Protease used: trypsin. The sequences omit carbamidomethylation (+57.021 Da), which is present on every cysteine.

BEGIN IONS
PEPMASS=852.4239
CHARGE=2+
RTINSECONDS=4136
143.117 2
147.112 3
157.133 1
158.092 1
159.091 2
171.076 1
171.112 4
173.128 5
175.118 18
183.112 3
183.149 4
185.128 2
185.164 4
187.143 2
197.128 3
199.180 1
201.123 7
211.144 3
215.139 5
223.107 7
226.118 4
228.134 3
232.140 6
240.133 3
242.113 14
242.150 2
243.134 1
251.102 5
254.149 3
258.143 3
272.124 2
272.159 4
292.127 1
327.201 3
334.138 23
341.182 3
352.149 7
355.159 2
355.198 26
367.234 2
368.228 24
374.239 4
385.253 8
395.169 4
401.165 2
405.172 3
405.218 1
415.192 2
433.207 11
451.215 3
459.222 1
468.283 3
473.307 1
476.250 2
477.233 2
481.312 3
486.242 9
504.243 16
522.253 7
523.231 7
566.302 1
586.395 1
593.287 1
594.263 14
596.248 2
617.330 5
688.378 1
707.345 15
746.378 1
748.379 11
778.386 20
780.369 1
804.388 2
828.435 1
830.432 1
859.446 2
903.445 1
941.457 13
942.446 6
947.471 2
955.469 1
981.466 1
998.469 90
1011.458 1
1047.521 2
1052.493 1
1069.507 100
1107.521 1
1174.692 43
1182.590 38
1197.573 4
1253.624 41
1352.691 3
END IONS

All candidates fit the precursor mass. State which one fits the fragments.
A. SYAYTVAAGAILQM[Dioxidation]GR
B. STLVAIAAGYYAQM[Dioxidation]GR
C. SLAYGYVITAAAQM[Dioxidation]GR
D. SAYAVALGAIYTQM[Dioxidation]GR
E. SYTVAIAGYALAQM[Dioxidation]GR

SYTVAIAGYALAQM[Dioxidation]GR, labeled E.

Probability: 90%
Ions assigned: y1 = 175.118, y2 = 232.140, y3 = 395.169, y4 = 523.231, y5 = 594.263, y6 = 707.345, y7 = 778.386, y9 = 998.469, y10 = 1069.507, y11 = 1182.590, y12 = 1253.624, y13 = 1352.691, b2 = 251.102, b3 = 352.149, b4 = 451.215, b5 = 522.253, y1-NH3 = 158.092, b3-H2O = 334.138, b4-H2O = 433.207, b5-H2O = 504.243, b6-H2O = 617.330, a2 = 223.107, int. VA-CO = 143.117, int. AI-CO = 157.133, int. VA = 171.112, int. TV-CO = 173.128, int. TV-H2O = 183.112, int. AI = 185.128, int. TV = 201.123, int. IAG = 242.150, int. TVA-H2O = 254.149, int. TVA = 272.159, int. AGY = 292.127